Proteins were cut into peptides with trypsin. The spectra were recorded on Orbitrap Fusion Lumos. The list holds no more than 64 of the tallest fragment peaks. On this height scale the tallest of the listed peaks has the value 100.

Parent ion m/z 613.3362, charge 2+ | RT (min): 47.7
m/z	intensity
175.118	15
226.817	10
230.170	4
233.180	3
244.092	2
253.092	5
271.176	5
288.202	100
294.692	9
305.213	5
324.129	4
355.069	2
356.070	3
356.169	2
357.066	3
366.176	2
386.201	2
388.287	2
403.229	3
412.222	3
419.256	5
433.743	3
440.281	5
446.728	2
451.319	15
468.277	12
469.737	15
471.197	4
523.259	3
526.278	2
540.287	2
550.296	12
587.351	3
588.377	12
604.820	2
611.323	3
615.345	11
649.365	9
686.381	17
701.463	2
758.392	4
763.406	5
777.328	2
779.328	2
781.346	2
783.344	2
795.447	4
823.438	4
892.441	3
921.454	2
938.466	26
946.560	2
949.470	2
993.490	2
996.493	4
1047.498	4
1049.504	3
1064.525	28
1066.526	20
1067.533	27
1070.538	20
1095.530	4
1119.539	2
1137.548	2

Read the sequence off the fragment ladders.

Precursor record: m/z 613.3362 | charge 2+ | neutral mass 1224.658 Da.

y ladder, starting at 19.018 for water plus a proton, read from the C-terminus:
y1 175.118: +156.100 = R
y2 288.202: +113.084 = L/I
y3 403.229: +115.027 = D
y4 540.287: +137.058 = H
y5 611.323: +71.036 = A
y6 758.392: +147.069 = F
Between the last y ion and the whole peptide (MH+): 467.27 = Y with the terminal +304.21

b ions, from the N-terminus, starting at a proton (1.007):
b1 468.277: +467.270 = Y with the terminal +304.21
b2 615.345: +147.068 = F
b3 686.381: +71.036 = A
b4 823.438: +137.057 = H
b5 938.466: +115.028 = D
Step from the last b ion to MH+ less water: 269.19 = a gap consistent with L/I + R

Match = (+304.21)-YFAHDIR, mass (calc.) = 1224.658 Da. Telling L from I takes more than these masses.

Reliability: confident
Fragment ions: y1 175.118, internal HD 253.092, y2-NH3 271.176, y2 288.202, whole tag 305.213, internal AHD 324.129, internal FAH 356.169, internal HDI 366.176, y3-NH3 386.201, y3 403.229, b4++ 412.222, a1 440.281, b1 468.277, b5++ 469.737, internal FAHD 471.197, y4-NH3 523.259, b6++ 526.278, y4 540.287, a2 587.351, precursor-NH3++ 604.820, y5 611.323, b2 615.345, b3 686.381, y6 758.392, a4 795.447, b4 823.438, b5 938.466